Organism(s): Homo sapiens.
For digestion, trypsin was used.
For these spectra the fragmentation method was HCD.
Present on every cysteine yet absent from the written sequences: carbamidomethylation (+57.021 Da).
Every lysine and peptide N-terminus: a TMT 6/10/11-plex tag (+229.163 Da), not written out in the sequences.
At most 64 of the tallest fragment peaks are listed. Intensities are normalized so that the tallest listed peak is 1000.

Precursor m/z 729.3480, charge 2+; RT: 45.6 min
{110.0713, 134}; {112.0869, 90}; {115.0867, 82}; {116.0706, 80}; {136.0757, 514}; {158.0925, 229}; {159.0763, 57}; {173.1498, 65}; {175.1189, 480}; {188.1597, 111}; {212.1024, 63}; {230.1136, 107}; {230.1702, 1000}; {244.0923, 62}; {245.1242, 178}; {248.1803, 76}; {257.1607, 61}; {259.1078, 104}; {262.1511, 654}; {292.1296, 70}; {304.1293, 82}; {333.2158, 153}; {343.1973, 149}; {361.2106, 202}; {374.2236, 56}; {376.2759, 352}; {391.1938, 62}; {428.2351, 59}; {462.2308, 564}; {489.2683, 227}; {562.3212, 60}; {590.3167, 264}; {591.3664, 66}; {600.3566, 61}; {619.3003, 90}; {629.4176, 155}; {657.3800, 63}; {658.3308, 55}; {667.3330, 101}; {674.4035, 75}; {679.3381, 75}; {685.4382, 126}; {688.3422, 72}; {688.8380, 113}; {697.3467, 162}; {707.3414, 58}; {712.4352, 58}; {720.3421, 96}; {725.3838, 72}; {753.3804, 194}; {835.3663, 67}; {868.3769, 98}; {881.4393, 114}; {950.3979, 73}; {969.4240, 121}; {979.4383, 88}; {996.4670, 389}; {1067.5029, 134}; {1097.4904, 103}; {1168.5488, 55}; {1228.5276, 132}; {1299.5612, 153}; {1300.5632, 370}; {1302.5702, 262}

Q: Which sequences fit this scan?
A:
* MQTYQDAESR [high]

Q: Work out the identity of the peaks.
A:
112.0869,R-NH3 immonium
136.0757,Y immonium
158.0925,y1-NH3
175.1189,y1
212.1024,internal QT-H2O
230.1136,internal QT
230.1702,intact tag
244.0923,internal QD
245.1242,y2-NH3
262.1511,y2
292.1296,internal YQ
333.2158,a1
361.2106,b1
391.1938,y3
462.2308,y4
489.2683,b2
562.3212,a3
590.3167,b3
720.3421,prec-H2O²⁺
725.3838,a4
753.3804,b4
868.3769,y7
881.4393,b5
969.4240,y8
979.4383,b6-NH3
996.4670,b6
1067.5029,b7
1097.4904,y9

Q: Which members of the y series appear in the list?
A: y1, y2, y3, y4, y7, y8 and y9.

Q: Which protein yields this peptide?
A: 5'-nucleotidase domain-containing protein 2 (NT5DC2, Q9H857), residues 411 to 420.

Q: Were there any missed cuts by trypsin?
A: None present.

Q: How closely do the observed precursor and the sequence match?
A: theoretical_mz=729.3482; error=-0.3 ppm.